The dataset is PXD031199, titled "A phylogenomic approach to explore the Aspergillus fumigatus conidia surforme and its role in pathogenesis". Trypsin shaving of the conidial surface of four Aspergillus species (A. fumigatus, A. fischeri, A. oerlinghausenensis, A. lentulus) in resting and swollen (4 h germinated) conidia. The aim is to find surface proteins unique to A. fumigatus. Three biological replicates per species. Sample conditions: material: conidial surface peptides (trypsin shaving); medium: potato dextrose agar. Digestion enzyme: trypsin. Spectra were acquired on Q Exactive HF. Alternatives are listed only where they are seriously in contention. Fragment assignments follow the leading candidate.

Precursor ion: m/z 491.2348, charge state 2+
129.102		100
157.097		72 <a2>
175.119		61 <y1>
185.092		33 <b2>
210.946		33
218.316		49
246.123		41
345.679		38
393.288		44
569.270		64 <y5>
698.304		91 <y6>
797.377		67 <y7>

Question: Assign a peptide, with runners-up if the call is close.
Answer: SPVEYSGSR
Certainty: 0.99

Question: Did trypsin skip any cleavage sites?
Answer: No missed cleavages.

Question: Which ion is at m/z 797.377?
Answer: Peak at m/z 797.377, assigned y7: the last 7 residues (VEYSGSR), charge 1+.

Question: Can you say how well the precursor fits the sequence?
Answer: Theoretical m/z = 491.2354, thus error = -1.3 ppm.

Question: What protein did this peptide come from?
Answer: Protein disulfide-isomerase (Aud_000729, A0A8E0QGQ2, Aspergillus udagawae), residues 450 to 458 (not unique: other genes encoding it, 6).